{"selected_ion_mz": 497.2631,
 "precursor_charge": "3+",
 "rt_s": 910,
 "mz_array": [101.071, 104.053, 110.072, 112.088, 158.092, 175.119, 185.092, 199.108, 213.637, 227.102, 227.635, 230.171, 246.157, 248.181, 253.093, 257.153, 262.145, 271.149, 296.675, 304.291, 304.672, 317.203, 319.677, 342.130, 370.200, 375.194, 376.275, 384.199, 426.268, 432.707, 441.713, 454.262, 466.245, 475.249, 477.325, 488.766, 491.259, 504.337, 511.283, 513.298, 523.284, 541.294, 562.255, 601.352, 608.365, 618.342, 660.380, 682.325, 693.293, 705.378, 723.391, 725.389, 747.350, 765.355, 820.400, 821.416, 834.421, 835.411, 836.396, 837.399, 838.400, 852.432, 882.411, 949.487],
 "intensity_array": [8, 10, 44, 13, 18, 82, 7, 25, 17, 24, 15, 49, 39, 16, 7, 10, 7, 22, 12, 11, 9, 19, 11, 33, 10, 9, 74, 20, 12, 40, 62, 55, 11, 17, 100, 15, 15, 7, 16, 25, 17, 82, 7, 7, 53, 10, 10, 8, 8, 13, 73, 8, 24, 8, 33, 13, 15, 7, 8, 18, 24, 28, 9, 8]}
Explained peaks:
376.28 → y1
477.33 → y2
608.37 → y3
723.39 → y4
852.43 → y5
949.49 → y6
475.25 → y6++
317.20 → b1
454.26 → b2
227.64 → b2++
541.29 → b3
271.15 → b3++
319.68 → b4++
384.20 → b5++
882.41 → b6
441.71 → b6++
705.38 → y4-H2O
834.42 → y5-H2O
835.41 → y5-NH3
466.25 → y6-H2O++
523.28 → b3-H2O
262.15 → b3-H2O++
375.19 → b5-H2O++
432.71 → b6-H2O++
426.27 → a2
513.30 → a3
491.26 → prec-H2O+++
185.09 → int(SP)
199.11 → int(PE-CO)
227.10 → int(PE)
342.13 → int(PED)
104.05 → imm M
110.07 → imm H
230.17 → cleaved tag
Sequences that fit:
1. (tmt)-SHSPEDMTK(tmt) | 0.99
Molecular formula: C57[13C]8H106N14[15N]2O21S
Theoretical neutral mass: 1488.7648 Da
Precursor mass error: +1.8 ppm
Backbone bonds with an ion: 8 of 8
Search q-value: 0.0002
From protein: Protein ABHD13 (Abhd13, A6IWS0)
Position in protein: 333-341

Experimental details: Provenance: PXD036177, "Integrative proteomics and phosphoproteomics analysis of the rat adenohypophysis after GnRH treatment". Organism: Rattus norvegicus. The sample: material: adenohypophysis; multiplexed conditions: negative control and GnRH (gonadorelin) treated. The peptides come from proteins digested with trypsin. Measured on Q Exactive HF (HCD).